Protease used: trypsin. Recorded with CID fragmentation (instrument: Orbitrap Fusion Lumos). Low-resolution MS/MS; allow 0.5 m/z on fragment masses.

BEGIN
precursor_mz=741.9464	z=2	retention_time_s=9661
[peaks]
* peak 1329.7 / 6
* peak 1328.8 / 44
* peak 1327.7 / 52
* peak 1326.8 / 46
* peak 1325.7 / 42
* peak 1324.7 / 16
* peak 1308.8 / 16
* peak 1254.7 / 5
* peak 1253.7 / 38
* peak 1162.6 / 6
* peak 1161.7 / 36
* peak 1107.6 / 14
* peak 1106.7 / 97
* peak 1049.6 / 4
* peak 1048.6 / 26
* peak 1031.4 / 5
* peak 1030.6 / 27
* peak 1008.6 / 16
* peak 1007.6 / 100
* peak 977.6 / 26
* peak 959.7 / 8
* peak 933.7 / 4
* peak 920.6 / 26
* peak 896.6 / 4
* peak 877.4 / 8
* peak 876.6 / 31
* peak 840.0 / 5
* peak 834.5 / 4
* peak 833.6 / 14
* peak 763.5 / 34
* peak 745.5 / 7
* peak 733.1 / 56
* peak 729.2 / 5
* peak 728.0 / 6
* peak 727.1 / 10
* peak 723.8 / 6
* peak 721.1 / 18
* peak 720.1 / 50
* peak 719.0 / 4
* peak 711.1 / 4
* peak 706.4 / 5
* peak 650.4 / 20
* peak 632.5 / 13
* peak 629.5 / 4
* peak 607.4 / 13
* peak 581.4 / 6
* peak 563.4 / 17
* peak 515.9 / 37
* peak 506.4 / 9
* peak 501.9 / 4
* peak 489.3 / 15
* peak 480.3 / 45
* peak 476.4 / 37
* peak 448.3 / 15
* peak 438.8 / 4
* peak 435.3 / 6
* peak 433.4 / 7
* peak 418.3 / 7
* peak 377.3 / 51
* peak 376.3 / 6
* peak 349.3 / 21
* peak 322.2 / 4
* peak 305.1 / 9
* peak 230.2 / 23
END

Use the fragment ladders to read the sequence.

Precursor at m/z 741.9464 and 2+, hence neutral mass 1481.878 Da.

y series | from C-terminus | start H2O + H+ (19.018):
y2 322.2: +303.2 = maybe F + R, or M(+15.99) + R; order not shown
y3 435.3: +113.1 = L/I
y4 506.4: +71.1 = A
y5 607.4: +101.0 = T
y7 833.6: +226.2 = maybe E + P, or L/I + L/I; order not shown
y8 920.6: +87.0 = S
y9 1007.6: +87.0 = S
y10 1106.7: +99.1 = V
Taking the last y ion from MH+ leaves 376.2 = F with the terminal +229.16

Series: b; read from: N-terminus; start: a proton (1.007):
b1 377.3: +376.3 = F with the terminal +229.16
b2 476.4: +99.1 = V
b3 563.4: +87.0 = S
b4 650.4: +87.0 = S
b5 763.5: +113.1 = L/I
b6 876.6: +113.1 = L/I
b7 977.6: +101.0 = T
b8 1048.6: +71.0 = A
b9 1161.7: +113.1 = L/I
b10 1308.8: +147.1 = F
Last b ion to MH+ minus water: 156.1 = R

The matched peptide reads (+229.16)-FVSSLLTALFR and has a calculated mass of 1481.881 Da. The steps do not tell L from I, so the letters chosen there are not shown by the ladders.

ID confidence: 99%
Annotation: 1007.6 = y9, 1106.7 = y10, 733.1 = p-H2O²⁺, 377.3 = b1, 476.4 = b2, 1161.7 = b9, 763.5 = b5, 876.6 = b6, 1030.6 = b8-H2O, 1048.6 = b8, 920.6 = y8, 977.6 = b7, 349.3 = a1, 650.4 = b4, 563.4 = b3, 1308.8 = b10, 1008.6 = y9 13C, 448.3 = a2, 489.3 = y4-NH3, 1107.6 = y10 13C, 833.6 = y7, 632.5 = b4-H2O, 607.4 = y5, 506.4 = y4, 305.1 = y2-NH3, 959.7 = b7-H2O, 877.4 = b6 13C, 418.3 = y3-NH3, 745.5 = b5-H2O, 435.3 = y3, 1162.6 = b9 13C, 1031.4 = b8-H2O 13C, 834.5 = y7 13C, 1049.6 = b8 13C, 322.2 = y2